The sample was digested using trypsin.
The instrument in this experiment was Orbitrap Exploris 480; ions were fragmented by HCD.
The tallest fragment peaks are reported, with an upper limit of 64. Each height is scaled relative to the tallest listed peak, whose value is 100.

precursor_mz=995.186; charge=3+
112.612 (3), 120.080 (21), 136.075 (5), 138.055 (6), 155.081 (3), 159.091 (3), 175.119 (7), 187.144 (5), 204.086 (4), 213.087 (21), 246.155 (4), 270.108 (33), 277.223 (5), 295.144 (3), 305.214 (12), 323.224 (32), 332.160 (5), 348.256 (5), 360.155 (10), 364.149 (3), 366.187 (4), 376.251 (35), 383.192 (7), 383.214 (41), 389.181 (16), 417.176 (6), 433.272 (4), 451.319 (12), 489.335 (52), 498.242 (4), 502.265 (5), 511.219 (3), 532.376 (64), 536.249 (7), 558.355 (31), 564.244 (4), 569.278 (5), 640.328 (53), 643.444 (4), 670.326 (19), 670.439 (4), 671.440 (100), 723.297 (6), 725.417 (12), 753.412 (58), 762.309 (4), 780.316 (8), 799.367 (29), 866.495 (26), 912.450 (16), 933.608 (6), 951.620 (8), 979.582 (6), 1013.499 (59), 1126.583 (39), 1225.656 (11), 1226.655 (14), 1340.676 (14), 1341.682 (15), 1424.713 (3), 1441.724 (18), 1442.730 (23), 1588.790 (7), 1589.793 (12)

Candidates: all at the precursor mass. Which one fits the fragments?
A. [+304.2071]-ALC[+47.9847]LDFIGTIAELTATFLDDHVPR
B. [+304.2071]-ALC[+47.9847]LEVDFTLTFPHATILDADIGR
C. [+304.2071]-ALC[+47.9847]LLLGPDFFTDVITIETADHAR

C
Ion matches (b and y): 5 for A, 5 for B and 20 for C.

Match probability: 90%
What each peak is: {"1013.50": "y9", "753.41": "b4", "640.33": "b3", "489.34": "b2", "383.21": "y3", "1126.58": "y10", "376.25": "b1", "270.11": "internal GPD", "799.37": "y7", "866.50": "b5", "1442.73": "y13 iso1", "120.08": "immonium F", "213.09": "internal PD", "670.33": "y6", "1441.72": "y13", "912.45": "y8", "1341.68": "y12 iso1", "1340.68": "y12", "1226.66": "y11 iso1", "725.42": "a4", "1589.79": "y14 iso1", "305.21": "intact tag", "1225.66": "y11", "360.16": "internal PDF", "175.12": "y1", "1588.79": "y14", "383.19": "internal LGPD", "417.18": "internal GPDF", "723.30": "internal PDFFTD", "979.58": "b6", "569.28": "y5", "348.26": "a1", "246.16": "y2", "366.19": "y3-NH3", "498.24": "y4", "155.08": "internal GP", "295.14": "internal FF", "364.15": "internal FTD", "511.22": "internal DFFT"}